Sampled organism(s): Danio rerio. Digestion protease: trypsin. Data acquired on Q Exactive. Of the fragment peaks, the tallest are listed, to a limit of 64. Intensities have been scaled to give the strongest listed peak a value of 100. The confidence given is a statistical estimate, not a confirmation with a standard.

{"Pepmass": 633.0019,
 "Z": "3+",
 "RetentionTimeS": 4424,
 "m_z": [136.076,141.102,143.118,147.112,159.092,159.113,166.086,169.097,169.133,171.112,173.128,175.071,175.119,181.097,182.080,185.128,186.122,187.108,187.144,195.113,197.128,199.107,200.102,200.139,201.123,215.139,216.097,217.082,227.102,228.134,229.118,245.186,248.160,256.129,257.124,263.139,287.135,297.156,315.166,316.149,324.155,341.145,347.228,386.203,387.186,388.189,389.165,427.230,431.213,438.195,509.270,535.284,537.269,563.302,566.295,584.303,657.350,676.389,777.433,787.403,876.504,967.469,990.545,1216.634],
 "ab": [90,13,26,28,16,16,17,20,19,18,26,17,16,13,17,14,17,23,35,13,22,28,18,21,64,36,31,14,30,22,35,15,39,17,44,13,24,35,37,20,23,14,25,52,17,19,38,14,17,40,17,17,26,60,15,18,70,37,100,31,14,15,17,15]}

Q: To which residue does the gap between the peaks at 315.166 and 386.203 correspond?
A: That is a gap of 71.037, so it matches alanine (A) (residue mass 71.037).

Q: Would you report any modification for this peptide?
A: No, none.

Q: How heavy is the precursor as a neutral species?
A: It is 1895.984 Da, since (m/z − 1.00728) × 3 gives that value.

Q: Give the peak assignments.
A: y1 +K 147.11; y2 +T 248.16; y3 +V 347.23; y5 +TD 563.30; y6 +I 676.39; y7 +T 777.43; y8 +V 876.50; y9 +N 990.55; y11 +PE 1216.63; y12++ +P 657.35; b2 +VS 187.11; b3 +Q 315.17; b4 +A 386.20; b6 +PT 584.30; b2-H2O 169.10; b3-H2O 297.16; b6-H2O 566.30; a2 159.11; internal SQA 287.14; internal TDV 316.15; internal PPE 324.16; internal PEN 341.15; internal TITD 431.21; internal PPEN 438.20; internal PPENV 537.27

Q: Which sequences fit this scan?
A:
1. VSQAPTPPENVTITDVTK - very strong

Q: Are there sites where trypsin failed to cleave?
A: Zero.

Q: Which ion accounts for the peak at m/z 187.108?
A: Peak at m/z 187.108, assigned b2: the first 2 residues (VS), charge 1+.

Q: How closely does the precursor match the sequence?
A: theoretical_mz=633.0020; error=-0.1 ppm.